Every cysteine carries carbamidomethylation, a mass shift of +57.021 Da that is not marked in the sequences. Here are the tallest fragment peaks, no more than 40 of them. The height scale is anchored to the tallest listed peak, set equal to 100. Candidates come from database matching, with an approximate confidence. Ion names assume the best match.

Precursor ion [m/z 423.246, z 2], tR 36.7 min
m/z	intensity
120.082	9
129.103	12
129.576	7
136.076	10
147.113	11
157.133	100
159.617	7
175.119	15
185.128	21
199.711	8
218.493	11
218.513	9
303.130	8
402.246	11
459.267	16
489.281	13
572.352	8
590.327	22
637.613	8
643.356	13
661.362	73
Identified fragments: 157.133 (a2), 175.119 (y1), 185.128 (b2), 303.130 (TSN internal), 402.246 (y3), 489.281 (y4), 590.327 (y5), 643.356 (y6-H2O), 661.362 (y6)
First choice: AIATSNLR
Posterior probability: 99%
Other candidates: none
Matched intensity: 70% | Cleavages seen: 5 of 7 | Order taken from the database: A1-I2, N6-L7

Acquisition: Species: Aspergillus fumigatus CEA10. Experimental condition: strain: CEA10; extract: SDS buffer extract. Digestion of the proteins employed trypsin. Run on Q Exactive HF.